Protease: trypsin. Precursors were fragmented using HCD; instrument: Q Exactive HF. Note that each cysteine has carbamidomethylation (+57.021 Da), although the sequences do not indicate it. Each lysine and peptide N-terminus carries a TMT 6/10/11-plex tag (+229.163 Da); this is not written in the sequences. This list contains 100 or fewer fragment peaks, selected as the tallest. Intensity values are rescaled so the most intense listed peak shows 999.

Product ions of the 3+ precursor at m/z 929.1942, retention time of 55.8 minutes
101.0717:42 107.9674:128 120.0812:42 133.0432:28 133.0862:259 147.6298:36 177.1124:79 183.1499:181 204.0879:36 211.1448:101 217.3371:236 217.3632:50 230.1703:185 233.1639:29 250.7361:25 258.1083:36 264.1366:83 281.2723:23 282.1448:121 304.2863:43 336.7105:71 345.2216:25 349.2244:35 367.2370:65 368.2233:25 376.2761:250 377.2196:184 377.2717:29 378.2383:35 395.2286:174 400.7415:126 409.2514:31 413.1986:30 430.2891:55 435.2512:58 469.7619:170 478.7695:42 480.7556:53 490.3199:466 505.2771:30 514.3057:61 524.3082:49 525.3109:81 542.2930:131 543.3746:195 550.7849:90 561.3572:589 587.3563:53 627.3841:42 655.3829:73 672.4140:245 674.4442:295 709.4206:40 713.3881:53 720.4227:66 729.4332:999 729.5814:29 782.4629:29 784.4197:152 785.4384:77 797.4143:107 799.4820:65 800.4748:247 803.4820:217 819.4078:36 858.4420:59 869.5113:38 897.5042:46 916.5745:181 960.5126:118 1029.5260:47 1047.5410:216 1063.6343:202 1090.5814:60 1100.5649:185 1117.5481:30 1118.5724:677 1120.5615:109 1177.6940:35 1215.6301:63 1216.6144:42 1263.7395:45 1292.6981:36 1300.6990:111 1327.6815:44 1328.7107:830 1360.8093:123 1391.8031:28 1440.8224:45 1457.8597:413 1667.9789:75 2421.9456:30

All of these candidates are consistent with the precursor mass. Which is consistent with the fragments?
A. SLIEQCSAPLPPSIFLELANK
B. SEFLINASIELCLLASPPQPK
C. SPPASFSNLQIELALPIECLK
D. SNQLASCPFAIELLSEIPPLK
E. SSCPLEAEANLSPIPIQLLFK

Final answer: A, SLIEQCSAPLPPSIFLELANK.

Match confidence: high
Ion assignments: 101.0717 -> Q immonium, 120.0812 -> F immonium, 133.0432 -> C(cam) immonium, 183.1499 -> int PL-CO, 211.1448 -> int PL, 230.1703 -> intact tag, 258.1083 -> int EQ, 264.1366 -> int PPS-H2O, 282.1448 -> int PPS, 376.2761 -> y1, 395.2286 -> int LPPS, 430.2891 -> b2, 490.3199 -> y2, 543.3746 -> b3, 561.3572 -> y3, 655.3829 -> int PPSIFL, 672.4140 -> b4, 674.4442 -> y4, 720.4227 -> y11-H2O++, 729.4332 -> y11++, 782.4629 -> b5-H2O, 800.4748 -> b5, 803.4820 -> y5, 916.5745 -> y6, 960.5126 -> b6, 1029.5260 -> b7-H2O, 1047.5410 -> b7, 1063.6343 -> y7, 1090.5814 -> a8, 1100.5649 -> b8-H2O, 1118.5724 -> b8, 1215.6301 -> b9, 1263.7395 -> y9, 1328.7107 -> b10, 1360.8093 -> y10, 1440.8224 -> y11-NH3, 1457.8597 -> y11, 1667.9789 -> y13